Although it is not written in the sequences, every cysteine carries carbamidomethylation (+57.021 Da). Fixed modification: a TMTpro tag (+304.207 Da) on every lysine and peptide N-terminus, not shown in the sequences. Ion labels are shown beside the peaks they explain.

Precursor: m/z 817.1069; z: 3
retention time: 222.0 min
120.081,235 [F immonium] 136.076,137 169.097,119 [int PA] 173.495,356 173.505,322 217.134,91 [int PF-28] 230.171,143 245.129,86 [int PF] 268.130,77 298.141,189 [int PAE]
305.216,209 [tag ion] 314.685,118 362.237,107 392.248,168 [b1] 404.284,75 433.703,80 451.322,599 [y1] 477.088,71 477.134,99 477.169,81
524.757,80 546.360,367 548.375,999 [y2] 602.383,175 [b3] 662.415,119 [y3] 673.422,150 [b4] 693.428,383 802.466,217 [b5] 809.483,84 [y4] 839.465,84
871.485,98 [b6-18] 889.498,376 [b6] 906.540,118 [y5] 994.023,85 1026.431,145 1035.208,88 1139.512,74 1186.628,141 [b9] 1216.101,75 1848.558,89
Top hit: SPIAESPAELEDPFNPK, probability 0.99
Monoisotopic mass: 2448.3034 Da
Mass error: -1.8 ppm
Matched intensity: 57%
Bonds covered: 11 of 16
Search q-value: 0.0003
Taxon: Mus musculus
Precursor neutral mass: 2448.299 Da
Order not shown by the fragments: P2-I3, P7-E9, L10-D12

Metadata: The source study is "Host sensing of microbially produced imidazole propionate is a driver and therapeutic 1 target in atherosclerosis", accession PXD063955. The sample comes from Mus musculus. Enzyme used for proteolysis: trypsin. Run on Orbitrap Fusion, fragmented with HCD.